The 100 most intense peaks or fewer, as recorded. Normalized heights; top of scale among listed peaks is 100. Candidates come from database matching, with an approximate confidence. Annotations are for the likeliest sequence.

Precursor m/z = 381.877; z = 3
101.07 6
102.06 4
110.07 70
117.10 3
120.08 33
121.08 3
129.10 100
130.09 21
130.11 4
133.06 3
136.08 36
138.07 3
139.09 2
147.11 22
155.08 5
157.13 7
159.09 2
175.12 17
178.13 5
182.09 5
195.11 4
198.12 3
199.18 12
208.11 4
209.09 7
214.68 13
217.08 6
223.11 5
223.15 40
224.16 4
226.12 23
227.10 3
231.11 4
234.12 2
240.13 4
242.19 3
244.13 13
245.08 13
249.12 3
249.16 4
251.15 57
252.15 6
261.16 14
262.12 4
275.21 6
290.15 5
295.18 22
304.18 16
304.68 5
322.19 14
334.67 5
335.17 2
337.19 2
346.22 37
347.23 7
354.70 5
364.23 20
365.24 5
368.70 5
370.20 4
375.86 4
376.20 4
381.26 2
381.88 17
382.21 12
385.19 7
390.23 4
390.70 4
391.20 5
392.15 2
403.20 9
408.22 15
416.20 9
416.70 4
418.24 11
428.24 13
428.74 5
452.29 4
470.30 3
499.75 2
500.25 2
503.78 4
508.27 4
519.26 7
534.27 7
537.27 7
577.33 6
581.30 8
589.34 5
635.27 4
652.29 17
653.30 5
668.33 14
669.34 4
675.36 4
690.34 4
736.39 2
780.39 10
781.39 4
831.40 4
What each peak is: y1-H2O 129.10, imm H 110.07, b2 251.15, a2 223.15, b3-H2O 346.22, imm F 120.08, y1 147.11, b5-H2O++ 295.18, y1-NH3 130.09, b3 364.23, parent+++ 381.88, y5 652.29, b5++ 304.18, y3 408.22, y2 261.16, y2-NH3 244.13, int DE 245.08, parent+++ iso1 382.21, y6 780.39, y4-H2O 519.26, y4 537.27, b3-H2O iso1 347.23, int DE-CO 217.08, b2 iso1 252.15, b5++ iso1 304.68, b5-H2O 589.34, b6++ 368.70, y5 iso1 653.30, y3-NH3 391.20, b3 iso1 365.24, imm E 102.06, y5-NH3 635.27, int FN 262.12, a2 iso1 224.16, y1-H2O iso1 130.11, y8++ 503.78, y6 iso1 781.39, y6++ 390.70, int IK 242.19, int LIKD 470.30, imm F iso1 121.08, int FN-CO 234.12, b6 736.39, int DEF 392.15
Top candidate: HLIKDEFNK
Confidence: confident
Elemental formula: C52H82N14O15 | Theoretical neutral mass: 1142.6084 Da | Bond coverage: 8 of 8 | Measured neutral mass: 1142.609 Da

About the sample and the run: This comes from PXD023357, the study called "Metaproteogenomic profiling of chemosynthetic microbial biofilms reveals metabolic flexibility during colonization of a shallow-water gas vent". For digestion, trypsin was used.